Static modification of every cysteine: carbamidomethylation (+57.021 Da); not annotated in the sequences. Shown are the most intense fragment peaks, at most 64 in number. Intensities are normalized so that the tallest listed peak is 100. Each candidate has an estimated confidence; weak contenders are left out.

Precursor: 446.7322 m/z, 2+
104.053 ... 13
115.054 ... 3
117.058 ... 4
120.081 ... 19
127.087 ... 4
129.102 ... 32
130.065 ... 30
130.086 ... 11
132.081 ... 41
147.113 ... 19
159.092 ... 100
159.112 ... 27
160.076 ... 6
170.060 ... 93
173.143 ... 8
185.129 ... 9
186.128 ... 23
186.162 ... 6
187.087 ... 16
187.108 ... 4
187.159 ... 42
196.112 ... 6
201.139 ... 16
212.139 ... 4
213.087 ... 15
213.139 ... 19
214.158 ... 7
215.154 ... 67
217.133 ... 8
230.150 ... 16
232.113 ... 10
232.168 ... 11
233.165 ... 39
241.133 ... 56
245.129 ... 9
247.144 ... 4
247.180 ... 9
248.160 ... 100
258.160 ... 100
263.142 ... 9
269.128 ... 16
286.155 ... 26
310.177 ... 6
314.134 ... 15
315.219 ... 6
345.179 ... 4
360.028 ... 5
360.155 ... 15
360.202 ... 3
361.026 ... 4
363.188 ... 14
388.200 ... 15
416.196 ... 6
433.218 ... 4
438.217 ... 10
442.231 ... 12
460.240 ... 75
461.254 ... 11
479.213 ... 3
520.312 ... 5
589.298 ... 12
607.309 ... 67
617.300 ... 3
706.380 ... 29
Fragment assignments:
y1: 147.113
y2: 248.160
y3: 363.188
y4: 460.240
y5: 607.309
y6: 706.380
b2: 286.155
y1-H2O: 129.102
y1-NH3: 130.086
y2-H2O: 230.150
y3-H2O: 345.179
y4-H2O: 442.231
y5-H2O: 589.298
a2: 258.160
p-NH3++: 438.217
PD internal: 213.087
FP-CO internal: 217.133
FP internal: 245.129
VF internal: 247.144
PDT internal: 314.134
FPD internal: 360.155
immonium F: 120.081
immonium W: 159.092
Putative peptide: WVFPDTK - 99%
PTMs: none
Cleavages seen: 6 of 6
Measured neutral mass: 891.450 Da
Stretches of unproven order: none

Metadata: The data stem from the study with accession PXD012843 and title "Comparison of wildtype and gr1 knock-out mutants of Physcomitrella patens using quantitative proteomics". The origin of the sample is Physcomitrium patens. enzyme=trypsin. The instrument in this experiment was Q Exactive; ions were fragmented by HCD.